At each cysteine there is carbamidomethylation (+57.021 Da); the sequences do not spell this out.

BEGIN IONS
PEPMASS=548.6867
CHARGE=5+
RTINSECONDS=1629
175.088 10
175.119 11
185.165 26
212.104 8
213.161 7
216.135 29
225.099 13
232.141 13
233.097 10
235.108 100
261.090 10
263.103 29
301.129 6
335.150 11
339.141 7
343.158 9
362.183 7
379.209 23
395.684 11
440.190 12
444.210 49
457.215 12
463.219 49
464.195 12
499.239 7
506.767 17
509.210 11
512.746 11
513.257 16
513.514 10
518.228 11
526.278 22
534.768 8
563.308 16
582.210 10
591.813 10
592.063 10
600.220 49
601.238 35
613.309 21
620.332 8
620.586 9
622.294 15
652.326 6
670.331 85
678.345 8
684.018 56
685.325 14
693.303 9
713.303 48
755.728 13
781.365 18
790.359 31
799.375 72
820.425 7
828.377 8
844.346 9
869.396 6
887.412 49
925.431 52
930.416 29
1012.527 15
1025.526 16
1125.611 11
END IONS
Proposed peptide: DFIVSKPILRDCEKIPNIHECR
Confidence: 90%
Elemental formula: C119H195N35O35S2 | Theoretical neutral mass: 2738.3996 Da | Mass error: -0.9 ppm | Explained intensity: 27% | Residues whose order the peaks leave open: D1-F2, I3-V4, S5-K6, P7-I15, N17-I18
Ions assigned: 175.12 -> y1; 235.11 -> a2; 263.10 -> b2; 301.13 -> y4²⁺; 335.15 -> y2; 463.22 -> y7²⁺; 464.20 -> y3; 684.02 -> y16³⁺; 755.73 -> y18³⁺; 828.38 -> y6; 925.43 -> y7; 1025.53 -> y16²⁺
Further peaks fit a co-eluting peptide: SHNTCIMEGSFFGR (3+, m/z 548.24): 225.10 -> b2; 232.14 -> y2; 339.14 -> b3; 379.21 -> y3; 440.19 -> b4; 526.28 -> y4; 600.22 -> b5; 613.31 -> y5; 670.33 -> y6; 713.30 -> b6; 799.38 -> y7; 844.35 -> b7; 930.42 -> y8

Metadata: Sample species: Mustela nigripes. Semen pellets lysed in RIPA buffer with protease/phosphatase inhibitors; S-Trap tryptic digestion; C18 nanoLC (60 min) on Orbitrap Exploris 480, data-dependent top-30 HCD acquisition; label-free quantification with MSFragger/IonQuant. Recorded for this sample: material: semen (pooled by diet group); method: C18 nanoLC 60 min, Orbitrap Exploris 480, data-dependent acquisition. Protein digestion was performed with trypsin.